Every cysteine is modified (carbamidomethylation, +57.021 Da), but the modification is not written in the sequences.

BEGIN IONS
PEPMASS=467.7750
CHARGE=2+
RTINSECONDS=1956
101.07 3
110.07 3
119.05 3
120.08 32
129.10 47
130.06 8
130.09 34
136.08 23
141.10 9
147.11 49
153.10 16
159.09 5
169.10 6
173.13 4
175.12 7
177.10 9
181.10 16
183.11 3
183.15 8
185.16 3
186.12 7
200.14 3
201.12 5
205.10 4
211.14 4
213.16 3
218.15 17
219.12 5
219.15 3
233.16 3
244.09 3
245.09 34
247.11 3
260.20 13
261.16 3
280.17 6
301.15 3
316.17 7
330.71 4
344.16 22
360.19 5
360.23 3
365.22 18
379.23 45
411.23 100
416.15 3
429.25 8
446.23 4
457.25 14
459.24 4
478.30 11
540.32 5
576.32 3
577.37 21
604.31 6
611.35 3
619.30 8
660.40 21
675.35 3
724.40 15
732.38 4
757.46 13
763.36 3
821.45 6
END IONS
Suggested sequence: IPM(+15.99)VIFAK
Certainty: 99%
PTMs: oxidation on M3
Calculated monoisotopic mass: 933.5358 Da
Mass error: -0.3 ppm
Bond coverage: 7 of 7
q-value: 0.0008
Measured neutral mass: 933.535 Da
What each peak is: 147.11 [y1 +K]; 218.15 [y2 +A]; 365.22 [y3 +F]; 478.30 [y4 +I]; 577.37 [y5 +V]; 724.40 [y6 +M(+15.99)]; 821.45 [y7 +P]; 411.23 [y7++]; 211.14 [b2 +IP]; 457.25 [b4 +M(+15.99)V]; 129.10 [y1-H2O]; 130.09 [y1-NH3]; 200.14 [y2-H2O]; 201.12 [y2-NH3]; 660.40 [y6-CH4SO]; 757.46 [y7-CH4SO]; 379.23 [y7-CH4SO++]; 183.15 [a2]; 429.25 [a4]; 185.16 [int. VI-CO]; 213.16 [int. VI]; 219.12 [int. M(+15.99)V-CO]; 233.16 [int. IF-CO]; 245.09 [int. PM(+15.99)]; 247.11 [int. M(+15.99)V]; 261.16 [int. IF]; 344.16 [int. PM(+15.99)V]; 604.31 [int. PM(+15.99)VIF]; 675.35 [int. PM(+15.99)VIFA]; 120.08 [immonium F]

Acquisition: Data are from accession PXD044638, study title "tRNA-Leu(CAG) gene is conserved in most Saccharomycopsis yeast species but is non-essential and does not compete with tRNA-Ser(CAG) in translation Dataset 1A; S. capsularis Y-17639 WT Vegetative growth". The sample derives from Saccharomycopsis capsularis. Sample details: strain: NRRL Y-17639; genotype: wild type; material: cells; medium: YPD agar; time: vegetative growth, 3 days. Digestion of the proteins employed trypsin. Peptides were fragmented with HCD and the spectra were recorded on Q Exactive.